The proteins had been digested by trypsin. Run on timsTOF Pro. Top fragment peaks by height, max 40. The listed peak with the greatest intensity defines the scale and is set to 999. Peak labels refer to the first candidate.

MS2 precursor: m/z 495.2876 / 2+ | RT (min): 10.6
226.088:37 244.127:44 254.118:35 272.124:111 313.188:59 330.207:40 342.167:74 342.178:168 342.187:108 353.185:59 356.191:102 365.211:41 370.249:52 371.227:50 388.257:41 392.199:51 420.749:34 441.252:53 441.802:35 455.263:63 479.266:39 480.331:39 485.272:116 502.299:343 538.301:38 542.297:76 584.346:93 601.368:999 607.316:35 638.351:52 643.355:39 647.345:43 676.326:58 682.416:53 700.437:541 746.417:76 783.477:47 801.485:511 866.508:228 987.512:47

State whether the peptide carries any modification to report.
Negative.

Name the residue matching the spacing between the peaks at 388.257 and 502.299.
Observed 114.042, residue mass 114.043, matched to asparagine (N).

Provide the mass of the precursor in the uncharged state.
988.561 Da, where the mass equals 2 times (m/z − 1.00728).

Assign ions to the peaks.
272.124: b3-H2O
313.188: internal-VVN
342.178: internal-VNQ
356.191: internal-NQL
371.227: y3-NH3
388.257: y3
455.263: internal-VNQL
485.272: y4-NH3
502.299: y4
584.346: y5-NH3
601.368: y5
700.437: y6
783.477: y7-H2O
801.485: y7

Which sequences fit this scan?
STTVVNQLK [high]